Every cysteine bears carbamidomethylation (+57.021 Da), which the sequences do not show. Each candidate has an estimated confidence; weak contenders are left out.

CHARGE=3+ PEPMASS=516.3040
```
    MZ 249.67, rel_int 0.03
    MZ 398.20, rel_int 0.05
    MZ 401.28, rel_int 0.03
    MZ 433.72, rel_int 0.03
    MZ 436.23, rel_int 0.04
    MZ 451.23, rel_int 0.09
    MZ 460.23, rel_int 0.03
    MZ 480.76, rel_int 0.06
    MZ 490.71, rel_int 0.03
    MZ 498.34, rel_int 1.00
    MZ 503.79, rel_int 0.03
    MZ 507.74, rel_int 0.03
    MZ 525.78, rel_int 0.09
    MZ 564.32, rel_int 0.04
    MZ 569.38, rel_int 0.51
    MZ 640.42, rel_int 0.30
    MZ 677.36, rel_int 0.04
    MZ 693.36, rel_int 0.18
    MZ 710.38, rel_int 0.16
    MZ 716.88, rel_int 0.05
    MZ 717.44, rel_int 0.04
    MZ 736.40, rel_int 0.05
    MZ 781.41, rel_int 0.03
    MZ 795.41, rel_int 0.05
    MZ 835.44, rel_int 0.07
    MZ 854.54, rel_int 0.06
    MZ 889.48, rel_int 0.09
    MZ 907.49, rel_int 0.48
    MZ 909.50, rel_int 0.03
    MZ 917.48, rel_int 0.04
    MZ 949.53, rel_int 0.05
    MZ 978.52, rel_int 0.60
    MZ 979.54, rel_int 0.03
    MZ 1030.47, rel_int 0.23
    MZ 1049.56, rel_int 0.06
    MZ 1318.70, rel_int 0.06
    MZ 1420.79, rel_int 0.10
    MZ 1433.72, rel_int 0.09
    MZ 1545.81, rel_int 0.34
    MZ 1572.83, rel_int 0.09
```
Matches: {"LEHALEK(+86.04)AAPLLR": "very likely"}
Modifications: hydroxyisobutyrylation on K7 | Elemental formula: C70H119N19O20 | Calculated monoisotopic mass: 1545.8879 Da | Error: +1.5 ppm | Bonds covered: 7 of 12 | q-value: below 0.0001 | Protein: Lipopolysaccharide-responsive and beige-like anchor protein (Lrba, Q9ESE1) | Location: 1804-1816 | Taxon: Mus musculus
Peak annotations: y3 +LLR = 401.28, y4 +P = 498.34, y4(2+) = 249.67, y5 +A = 569.38, y6 +A = 640.42, y7 +K(+86.04) = 854.54, b4 = 451.23, b5 +L = 564.32, b6 +E = 693.36, b7 +K(+86.04) = 907.49, b8 +A = 978.52, b9 +A = 1049.56, b7-18 = 889.48, b8-18(2+) = 480.76

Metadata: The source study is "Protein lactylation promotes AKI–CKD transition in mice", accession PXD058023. Derived from Mus musculus. Experimental condition: material: kidney. The sample was digested using trypsin. Instrument used: timsTOF Pro. Peaks come from MaxQuant's processed lists, in which most multiply charged fragments are given as 1+.